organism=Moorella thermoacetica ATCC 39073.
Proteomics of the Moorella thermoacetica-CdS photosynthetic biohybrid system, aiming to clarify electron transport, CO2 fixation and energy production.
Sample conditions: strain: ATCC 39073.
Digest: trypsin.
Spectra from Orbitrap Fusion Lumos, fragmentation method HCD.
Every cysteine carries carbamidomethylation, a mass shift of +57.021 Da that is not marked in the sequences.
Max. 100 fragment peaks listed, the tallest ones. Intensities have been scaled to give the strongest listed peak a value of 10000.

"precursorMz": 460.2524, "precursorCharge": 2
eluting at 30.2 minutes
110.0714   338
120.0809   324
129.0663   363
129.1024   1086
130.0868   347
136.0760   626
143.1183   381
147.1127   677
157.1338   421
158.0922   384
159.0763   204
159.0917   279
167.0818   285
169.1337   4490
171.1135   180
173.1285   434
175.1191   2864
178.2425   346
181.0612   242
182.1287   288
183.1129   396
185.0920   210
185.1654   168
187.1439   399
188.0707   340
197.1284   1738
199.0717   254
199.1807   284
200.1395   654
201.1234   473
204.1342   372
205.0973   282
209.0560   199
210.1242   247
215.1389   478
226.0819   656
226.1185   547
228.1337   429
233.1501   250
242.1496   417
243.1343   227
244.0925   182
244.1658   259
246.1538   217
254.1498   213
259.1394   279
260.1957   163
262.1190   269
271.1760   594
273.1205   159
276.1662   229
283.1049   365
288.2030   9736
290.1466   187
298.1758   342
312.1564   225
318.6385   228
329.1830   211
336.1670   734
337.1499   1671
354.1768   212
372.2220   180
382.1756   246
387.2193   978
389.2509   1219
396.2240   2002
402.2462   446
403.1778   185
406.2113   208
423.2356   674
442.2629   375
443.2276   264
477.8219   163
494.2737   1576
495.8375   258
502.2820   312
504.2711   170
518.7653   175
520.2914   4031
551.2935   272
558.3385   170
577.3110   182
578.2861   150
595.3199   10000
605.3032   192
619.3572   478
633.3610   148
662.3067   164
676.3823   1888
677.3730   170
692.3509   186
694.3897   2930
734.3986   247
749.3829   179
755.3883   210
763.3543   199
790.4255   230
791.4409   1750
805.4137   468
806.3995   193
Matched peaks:
175.1191  y1 +R
276.1662  y2 +T
423.2356  y3 +F
494.2737  y4 +A
595.3199  y5 +T
694.3897  y6 +V
791.4409  y7 +P
396.2240  y7^2
129.0663  b2 +GA
226.1185  b3 +P
158.0922  y1-NH3
259.1394  y2-NH3
406.2113  y3-NH3
577.3110  y5-H2O
676.3823  y6-H2O
387.2193  y7-H2O^2
298.1758  PVT internal
120.0809  imm F
Candidate sequences:
#1 GAPVTAFTR | very strong, 99%
Modifications: none; Elemental formula: C41H66N12O12; Share of listed intensity explained: 37%; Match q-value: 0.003; Measured neutral mass: 918.490 Da; Residues the ladder does not order: G1-A2